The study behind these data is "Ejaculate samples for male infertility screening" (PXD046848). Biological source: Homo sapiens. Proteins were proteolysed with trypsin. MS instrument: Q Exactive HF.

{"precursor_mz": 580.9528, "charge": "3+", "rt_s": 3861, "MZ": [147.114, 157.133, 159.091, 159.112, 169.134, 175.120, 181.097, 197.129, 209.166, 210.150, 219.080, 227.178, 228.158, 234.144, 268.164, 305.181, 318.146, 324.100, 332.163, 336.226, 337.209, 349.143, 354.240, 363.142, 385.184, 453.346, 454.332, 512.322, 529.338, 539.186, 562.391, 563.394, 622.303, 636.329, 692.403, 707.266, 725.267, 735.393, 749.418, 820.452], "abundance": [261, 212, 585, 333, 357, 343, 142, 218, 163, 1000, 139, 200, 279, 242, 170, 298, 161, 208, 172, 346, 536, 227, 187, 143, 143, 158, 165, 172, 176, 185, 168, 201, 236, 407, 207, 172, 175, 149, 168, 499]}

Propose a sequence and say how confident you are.
YC[Carbamidomethyl]NTWPVAISMLASK (near certain, 99%)

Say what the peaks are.
147.114 -> y1, 234.144 -> y2, 305.181 -> y3, 636.329 -> y6, 749.418 -> y7, 820.452 -> y8, 324.100 -> b2, 539.186 -> b4, 725.267 -> b5, 707.266 -> b5-18, 268.164 -> PVA internal, 332.163 -> ISM internal, 385.184 -> TWP internal, 159.091 -> imm(W)